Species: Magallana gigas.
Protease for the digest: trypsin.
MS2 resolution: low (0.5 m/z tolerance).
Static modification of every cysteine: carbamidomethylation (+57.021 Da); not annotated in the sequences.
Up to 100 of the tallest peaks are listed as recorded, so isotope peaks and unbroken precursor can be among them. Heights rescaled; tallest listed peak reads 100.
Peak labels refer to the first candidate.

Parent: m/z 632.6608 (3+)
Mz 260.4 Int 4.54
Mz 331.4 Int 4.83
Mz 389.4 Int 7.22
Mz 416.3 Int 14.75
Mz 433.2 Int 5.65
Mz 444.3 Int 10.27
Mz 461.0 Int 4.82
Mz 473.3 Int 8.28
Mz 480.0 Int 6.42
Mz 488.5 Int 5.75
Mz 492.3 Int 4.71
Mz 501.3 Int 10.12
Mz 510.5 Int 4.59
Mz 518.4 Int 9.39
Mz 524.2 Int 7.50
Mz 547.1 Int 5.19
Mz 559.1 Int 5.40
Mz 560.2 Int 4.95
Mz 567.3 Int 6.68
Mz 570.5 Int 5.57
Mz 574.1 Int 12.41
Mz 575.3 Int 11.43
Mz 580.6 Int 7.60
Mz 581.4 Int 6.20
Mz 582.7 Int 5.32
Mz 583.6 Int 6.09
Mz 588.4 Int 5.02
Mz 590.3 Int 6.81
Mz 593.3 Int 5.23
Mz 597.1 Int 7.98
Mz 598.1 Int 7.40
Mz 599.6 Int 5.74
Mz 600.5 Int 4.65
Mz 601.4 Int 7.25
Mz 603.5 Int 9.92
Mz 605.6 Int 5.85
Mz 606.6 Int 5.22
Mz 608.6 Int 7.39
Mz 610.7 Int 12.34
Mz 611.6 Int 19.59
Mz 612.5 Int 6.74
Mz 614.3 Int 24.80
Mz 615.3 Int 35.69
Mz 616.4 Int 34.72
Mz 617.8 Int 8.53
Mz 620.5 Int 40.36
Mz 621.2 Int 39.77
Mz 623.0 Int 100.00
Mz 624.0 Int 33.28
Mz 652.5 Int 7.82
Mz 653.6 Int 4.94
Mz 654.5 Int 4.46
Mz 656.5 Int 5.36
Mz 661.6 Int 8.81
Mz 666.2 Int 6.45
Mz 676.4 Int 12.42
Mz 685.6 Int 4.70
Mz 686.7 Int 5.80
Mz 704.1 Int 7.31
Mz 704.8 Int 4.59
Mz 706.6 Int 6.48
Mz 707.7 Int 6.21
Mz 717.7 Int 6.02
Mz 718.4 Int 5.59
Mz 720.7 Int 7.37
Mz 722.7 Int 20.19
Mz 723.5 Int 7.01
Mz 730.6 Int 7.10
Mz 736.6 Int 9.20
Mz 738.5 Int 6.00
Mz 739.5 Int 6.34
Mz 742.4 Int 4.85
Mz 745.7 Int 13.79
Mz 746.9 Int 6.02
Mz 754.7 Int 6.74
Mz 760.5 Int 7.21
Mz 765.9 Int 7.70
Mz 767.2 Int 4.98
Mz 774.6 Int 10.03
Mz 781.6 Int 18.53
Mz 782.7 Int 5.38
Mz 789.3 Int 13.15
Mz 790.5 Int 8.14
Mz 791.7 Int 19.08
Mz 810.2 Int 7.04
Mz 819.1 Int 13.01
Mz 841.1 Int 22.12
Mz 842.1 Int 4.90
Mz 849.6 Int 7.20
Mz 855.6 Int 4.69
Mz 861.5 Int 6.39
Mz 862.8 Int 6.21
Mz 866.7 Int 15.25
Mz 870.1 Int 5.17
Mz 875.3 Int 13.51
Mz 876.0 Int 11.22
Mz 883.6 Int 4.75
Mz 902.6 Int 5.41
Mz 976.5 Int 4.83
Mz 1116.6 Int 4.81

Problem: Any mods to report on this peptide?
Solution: No, there is none to report.

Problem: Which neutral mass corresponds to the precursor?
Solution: That works out to 1894.961 Da: (m/z − 1.00728) × 3.

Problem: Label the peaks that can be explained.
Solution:
  389.4 y3
  676.4 y6
  861.5 y8
  976.5 y9
  841.1 y16 2+
  590.3 b5
  849.6 b8
  518.4 b10 2+
  661.6 b13 2+
  819.1 b16 2+
  866.7 b17-H2O 2+
  610.7 b12 2+ or y12 2+
  875.3 b17 2+ or y17-H2O 2+

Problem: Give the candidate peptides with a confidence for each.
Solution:
1) KSQVFSTAADGQTSVEIK	99%

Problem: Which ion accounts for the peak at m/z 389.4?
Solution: Peak at m/z 389.4, assigned y3: the last 3 residues (EIK), charge 1+.

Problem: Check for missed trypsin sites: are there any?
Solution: 1, namely after K1.